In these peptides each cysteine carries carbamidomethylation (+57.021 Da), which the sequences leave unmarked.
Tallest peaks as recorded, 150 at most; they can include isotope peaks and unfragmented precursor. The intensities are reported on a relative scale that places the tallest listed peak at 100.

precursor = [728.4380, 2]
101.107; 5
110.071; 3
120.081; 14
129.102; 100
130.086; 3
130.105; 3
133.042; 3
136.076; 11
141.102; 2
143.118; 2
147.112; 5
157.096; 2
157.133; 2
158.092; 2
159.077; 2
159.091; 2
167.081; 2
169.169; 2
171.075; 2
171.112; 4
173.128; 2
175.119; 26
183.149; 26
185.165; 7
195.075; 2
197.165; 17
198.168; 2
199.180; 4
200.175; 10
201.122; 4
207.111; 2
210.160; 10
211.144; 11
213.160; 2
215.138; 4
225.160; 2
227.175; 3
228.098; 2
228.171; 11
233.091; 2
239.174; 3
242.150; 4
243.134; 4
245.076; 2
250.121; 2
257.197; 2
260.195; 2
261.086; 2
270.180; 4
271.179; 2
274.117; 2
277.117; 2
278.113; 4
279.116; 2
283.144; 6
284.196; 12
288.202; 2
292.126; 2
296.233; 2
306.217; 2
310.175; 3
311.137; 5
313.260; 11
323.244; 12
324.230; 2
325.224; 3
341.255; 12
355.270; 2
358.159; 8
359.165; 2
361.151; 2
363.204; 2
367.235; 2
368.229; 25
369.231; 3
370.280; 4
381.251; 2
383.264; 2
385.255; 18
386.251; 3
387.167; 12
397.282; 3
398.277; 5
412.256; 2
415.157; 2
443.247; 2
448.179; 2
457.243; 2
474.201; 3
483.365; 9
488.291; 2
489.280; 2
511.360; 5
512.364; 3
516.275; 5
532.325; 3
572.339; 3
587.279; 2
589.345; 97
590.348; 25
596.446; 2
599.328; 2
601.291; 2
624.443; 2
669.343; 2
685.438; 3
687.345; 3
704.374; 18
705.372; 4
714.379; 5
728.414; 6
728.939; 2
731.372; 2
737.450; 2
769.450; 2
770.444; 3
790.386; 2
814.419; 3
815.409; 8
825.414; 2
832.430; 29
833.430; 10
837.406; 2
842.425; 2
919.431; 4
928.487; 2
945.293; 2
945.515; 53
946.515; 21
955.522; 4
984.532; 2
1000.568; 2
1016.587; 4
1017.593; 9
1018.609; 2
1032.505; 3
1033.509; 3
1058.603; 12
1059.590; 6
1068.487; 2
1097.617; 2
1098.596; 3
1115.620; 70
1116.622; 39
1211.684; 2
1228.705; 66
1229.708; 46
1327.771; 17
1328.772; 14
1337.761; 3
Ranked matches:
#1 KVIGILQDGFPIR (near certain)
Molecular formula: C68H114N18O17
Monoisotopic mass: 1454.8609 Da
Mass error: +0.4 ppm
Backbone bonds with an ion: 12 of 12
Neutral mass: 1454.861 Da
Order taken from the database: none
Annotated peaks:
y5	589.345
y10	1115.620
y11	1228.705
y8	945.515
y11 isotope	1229.708
y10 isotope	1116.622
y7	832.430
y1	175.119
y3-NH3	368.229
y5 isotope	590.348
y8 isotope	946.515
y6	704.374
y3	385.255
y12	1327.771
F immonium	120.081
y12 isotope	1328.772
y9	1058.603
internal IGI	284.196
b3	341.255
b3-H2O	323.244
a3	313.260
b2	228.171
b2-NH3	211.144
b2-H2O	210.160
a2	200.175
y7 isotope	833.430
a5	483.365
y7-NH3	815.409
internal VI-CO	185.165
b5	511.360
a1	101.107
b4	398.277
internal VIG	270.180
internal LQ	242.150
internal IL-CO	199.180
y6 isotope	705.372
internal IG	171.112
a4	370.280
y7-H2O	814.419
internal IGIL	397.282
y10-NH3	1098.596
internal IL	227.175
y3-NH3 isotope	369.231
y6-NH3	687.345
b5 isotope	512.364
y4	532.325
internal VI	213.160
internal IG-CO	143.118
b3-NH3	324.230
internal VIGI	383.264
a6	596.446
y2-NH3	271.179
y11-NH3	1211.684
b6	624.443
b4-NH3	381.251
y2	288.202
internal QDGF	448.179
y1-NH3	158.092
y10-H2O	1097.617
y8-NH3	928.487
internal GILQ	412.256

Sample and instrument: Experimental condition: run type: standard. Precursor fragmentation: HCD. These are synthetic peptides, not a digest.